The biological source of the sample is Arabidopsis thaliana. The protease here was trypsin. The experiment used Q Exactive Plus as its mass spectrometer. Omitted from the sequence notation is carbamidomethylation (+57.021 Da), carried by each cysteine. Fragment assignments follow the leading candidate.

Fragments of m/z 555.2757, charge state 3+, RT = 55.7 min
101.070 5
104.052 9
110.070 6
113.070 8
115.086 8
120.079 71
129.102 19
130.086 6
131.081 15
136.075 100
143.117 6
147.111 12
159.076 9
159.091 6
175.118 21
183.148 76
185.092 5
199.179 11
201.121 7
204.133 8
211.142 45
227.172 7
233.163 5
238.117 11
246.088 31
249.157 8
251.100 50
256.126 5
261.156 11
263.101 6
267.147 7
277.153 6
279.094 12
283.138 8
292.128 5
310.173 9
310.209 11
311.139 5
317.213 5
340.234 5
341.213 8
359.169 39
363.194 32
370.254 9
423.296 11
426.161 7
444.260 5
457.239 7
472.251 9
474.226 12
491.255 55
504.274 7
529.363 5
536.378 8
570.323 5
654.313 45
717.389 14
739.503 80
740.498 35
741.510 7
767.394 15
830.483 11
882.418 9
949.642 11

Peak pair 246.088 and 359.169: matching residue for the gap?
Between the peaks lies a gap of 113.081, matching leucine or isoleucine (L/I), for which the residue mass is 113.084.

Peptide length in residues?
The peptide is 13 residues long.

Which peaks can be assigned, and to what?
175.118 is y1 +R, 363.194 is y3 +ST, 491.255 is y4 +Q, 654.313 is y5 +Y, 767.394 is y6 +L, 882.418 is y7 +D, 246.088 is b2 +MN, 359.169 is b3 +L, 472.251 is b4 +I, 474.226 is y4-NH3, 444.260 is a4, 199.179 is internal LI-CO, 227.172 is internal LI, 249.157 is internal IY-CO, 263.101 is internal FD, 277.153 is internal IY, 341.213 is internal NLI, 426.161 is internal YFD, 504.274 is internal NLIY, 101.070 is imm Q, 104.052 is imm M, 120.079 is imm F, 136.075 is imm Y

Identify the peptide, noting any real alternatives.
{"MNLIYFDLYQSTR": "confident, 99%"}

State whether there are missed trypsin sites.
No.

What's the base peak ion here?
What appears at m/z 136.075 is imm Y, namely the immonium ion of tyrosine.

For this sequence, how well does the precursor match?
The theoretical value, m/z 555.2765, yields a relative error of -1.4 ppm.

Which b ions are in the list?
b2, b3 and b4.